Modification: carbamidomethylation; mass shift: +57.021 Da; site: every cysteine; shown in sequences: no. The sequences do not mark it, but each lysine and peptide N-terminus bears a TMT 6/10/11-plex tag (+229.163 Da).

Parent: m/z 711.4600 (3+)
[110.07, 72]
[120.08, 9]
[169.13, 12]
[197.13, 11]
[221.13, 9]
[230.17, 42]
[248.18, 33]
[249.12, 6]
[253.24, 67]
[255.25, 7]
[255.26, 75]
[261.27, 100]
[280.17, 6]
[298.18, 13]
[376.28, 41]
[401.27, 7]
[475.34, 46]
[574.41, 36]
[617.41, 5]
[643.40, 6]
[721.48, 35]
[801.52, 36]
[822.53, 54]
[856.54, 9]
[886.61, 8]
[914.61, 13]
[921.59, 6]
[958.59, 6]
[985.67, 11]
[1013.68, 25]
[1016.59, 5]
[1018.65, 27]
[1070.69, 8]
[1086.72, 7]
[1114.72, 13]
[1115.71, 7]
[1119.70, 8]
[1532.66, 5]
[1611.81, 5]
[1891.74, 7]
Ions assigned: 376.28: y1 +K, 475.34: y2 +V, 574.41: y3 +V, 721.48: y4 +F, 822.53: y5 +T, 921.59: y6 +V, 1018.65: y7 +P, 1119.70: y8 +T, 801.52: b3 +VKD, 401.27: b3^2, 914.61: b4 +I, 1013.68: b5 +V, 1114.72: b6 +T, 886.61: a4, 985.67: a5, 280.17: int. VTP-18, 298.18: int. VTP, 120.08: immonium F, 230.17: intact tag
Assignment: VKDIVTPVTFVVK
ID confidence: 99%
Calculated mass: 2131.3589 Da; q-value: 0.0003; From protein: Integrin alpha 9 (MGAL_10B013679, A0A8B6HJY6); Observed mass: 2131.358 Da; Order not shown by the fragments: V1-D3

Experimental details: The analysed material came from Mytilus galloprovincialis. The sample: run type: fraction series; material: gills; mixed conditions: control, solvent control (acetone) and TDCPP 10 µg/L at 7 and 28 days; extract: high pH reversed-phase peptide fraction; fraction: fraction 8. Proteolytic enzyme: trypsin. Run on LTQ Orbitrap Elite.